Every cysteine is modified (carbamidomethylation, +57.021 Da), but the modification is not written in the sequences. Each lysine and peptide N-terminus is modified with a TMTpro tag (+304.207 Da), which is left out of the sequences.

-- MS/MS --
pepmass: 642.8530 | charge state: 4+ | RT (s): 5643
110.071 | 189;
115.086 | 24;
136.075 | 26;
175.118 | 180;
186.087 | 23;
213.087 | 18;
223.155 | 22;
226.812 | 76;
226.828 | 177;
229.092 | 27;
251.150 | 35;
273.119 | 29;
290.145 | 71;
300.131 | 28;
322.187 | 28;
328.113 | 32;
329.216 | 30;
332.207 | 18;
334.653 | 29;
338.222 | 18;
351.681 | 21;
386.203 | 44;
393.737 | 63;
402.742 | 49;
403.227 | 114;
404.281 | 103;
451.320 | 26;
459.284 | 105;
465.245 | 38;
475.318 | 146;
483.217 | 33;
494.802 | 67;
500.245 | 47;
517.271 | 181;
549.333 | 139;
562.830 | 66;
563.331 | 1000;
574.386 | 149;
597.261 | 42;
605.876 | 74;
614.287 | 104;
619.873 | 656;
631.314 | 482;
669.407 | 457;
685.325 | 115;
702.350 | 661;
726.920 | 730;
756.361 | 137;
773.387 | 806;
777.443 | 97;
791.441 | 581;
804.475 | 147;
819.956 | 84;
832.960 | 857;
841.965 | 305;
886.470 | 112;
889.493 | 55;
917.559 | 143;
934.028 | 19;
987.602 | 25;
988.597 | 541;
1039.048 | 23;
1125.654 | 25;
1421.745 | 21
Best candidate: VAVTELAHIVDETLAANNLDR, probability 99%
Molecular formula: C105[13C]7H187N29[15N]2O37
Calculated monoisotopic mass: 2567.3880 Da
Precursor mass error: -2.0 ppm
Explained intensity: 87%
Precursor neutral mass: 2567.383 Da
Residues the ladder does not order: T4-E5
Marked peaks: b_8^2 = 563.331, b_13-H2O^2 = 832.960, y_7 = 773.387, b_11^2 = 726.920, y_6 = 702.350, b_9^2 = 619.873, b_12^2 = 791.441, b_7 = 988.597, y_5 = 631.314, b_10^2 = 669.407, b_13^2 = 841.965, imm H = 110.071, y_4 = 517.271, y_1 = 175.118, b_3 = 574.386, b_5 = 804.475, b_2 = 475.318, b_6 = 917.559, y_7-NH3 = 756.361, y_6-NH3 = 685.325, y_3 = 403.227, y_8 = 886.470, y_5-NH3 = 614.287, b_1 = 404.281, y_2 = 290.145, y_4-NH3 = 500.245, y_3-NH3 = 386.203, internal HIVD = 465.245, internal HI = 251.150, y_2-NH3 = 273.119, internal ANN = 300.131, internal LAH = 322.187, internal NN = 229.092, b_8 = 1125.654, internal AN = 186.087, internal HI-CO = 223.155, y_6^2 = 351.681, b_15^2 = 934.028

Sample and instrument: Protease for the digest: trypsin. Acquisition was done on Orbitrap Fusion Lumos.